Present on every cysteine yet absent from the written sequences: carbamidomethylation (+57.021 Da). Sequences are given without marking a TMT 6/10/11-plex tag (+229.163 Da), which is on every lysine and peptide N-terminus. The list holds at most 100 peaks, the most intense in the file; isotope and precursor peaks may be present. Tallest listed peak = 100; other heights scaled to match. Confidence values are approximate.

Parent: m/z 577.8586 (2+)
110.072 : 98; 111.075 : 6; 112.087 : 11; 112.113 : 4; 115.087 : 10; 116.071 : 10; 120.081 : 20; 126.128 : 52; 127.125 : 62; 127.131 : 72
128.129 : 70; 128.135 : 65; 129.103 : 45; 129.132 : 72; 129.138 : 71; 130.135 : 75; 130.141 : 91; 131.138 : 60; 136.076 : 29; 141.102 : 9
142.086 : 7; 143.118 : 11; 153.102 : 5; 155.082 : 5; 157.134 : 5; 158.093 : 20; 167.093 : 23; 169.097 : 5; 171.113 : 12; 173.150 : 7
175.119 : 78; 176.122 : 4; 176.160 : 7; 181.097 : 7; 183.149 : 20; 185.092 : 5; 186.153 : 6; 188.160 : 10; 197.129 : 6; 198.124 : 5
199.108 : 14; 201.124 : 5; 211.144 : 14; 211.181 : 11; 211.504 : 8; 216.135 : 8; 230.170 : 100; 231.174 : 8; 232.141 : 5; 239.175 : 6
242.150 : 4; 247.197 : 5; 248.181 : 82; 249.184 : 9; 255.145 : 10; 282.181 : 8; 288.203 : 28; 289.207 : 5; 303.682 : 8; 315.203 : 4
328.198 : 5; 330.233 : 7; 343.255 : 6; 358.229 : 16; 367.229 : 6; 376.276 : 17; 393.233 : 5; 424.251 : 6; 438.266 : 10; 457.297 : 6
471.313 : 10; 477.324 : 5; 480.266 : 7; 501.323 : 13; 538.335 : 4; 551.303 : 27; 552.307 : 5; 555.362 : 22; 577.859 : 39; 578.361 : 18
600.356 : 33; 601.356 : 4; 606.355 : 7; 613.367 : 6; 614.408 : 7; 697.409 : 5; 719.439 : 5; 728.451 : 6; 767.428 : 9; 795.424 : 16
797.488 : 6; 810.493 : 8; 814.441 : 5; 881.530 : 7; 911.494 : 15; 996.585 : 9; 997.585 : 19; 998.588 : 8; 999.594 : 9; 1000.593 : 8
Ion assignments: R-NH3 immonium = 112.09; tag reporter = 126.13; tag reporter = 127.13; tag reporter = 127.13; tag reporter = 128.13; tag reporter = 128.14; tag reporter = 129.13; tag reporter = 129.14; tag reporter = 130.14; tag reporter = 130.14; tag reporter = 131.14; y1-NH3 = 158.09; y1 = 175.12; y1+i = 176.12; cleaved tag = 230.17; cleaved tag+i = 231.17; y3-NH3 = 328.20; a1 = 330.23; b1 = 358.23; b2 = 471.31; y5-NH3 = 538.34; y5 = 555.36; prec^2 = 577.86; prec^2+i = 578.36; b3 = 600.36; b3+i = 601.36; b4 = 697.41; y7 = 797.49; b5 = 810.49; b6 = 881.53
Ranked matches:
1. QLEPIAVR (near certain, 99%)
PTMs: only the fixed ones | Elemental formula: C49[13C]4H92N13[15N]O14 | Error: +0.4 ppm | Share of listed intensity explained: 56% | Bonds covered: 7 of 7 | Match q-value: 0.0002 | Neutral mass: 1153.703 Da | Residues whose order the peaks leave open: none

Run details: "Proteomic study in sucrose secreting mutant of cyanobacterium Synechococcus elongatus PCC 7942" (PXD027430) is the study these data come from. Taxon: Synechococcus elongatus PCC 7942 = FACHB-805. Proteomic analysis of a Synechococcus elongatus PCC 7942 strain engineered for inducible sucrose secretion, to see how sucrose export changes the proteome. Samples were TMT-labelled and pooled, so the single run holds several conditions mixed together. Sample details: strain: PCC 7942. The proteins had been digested by trypsin. The data come from Q Exactive HF.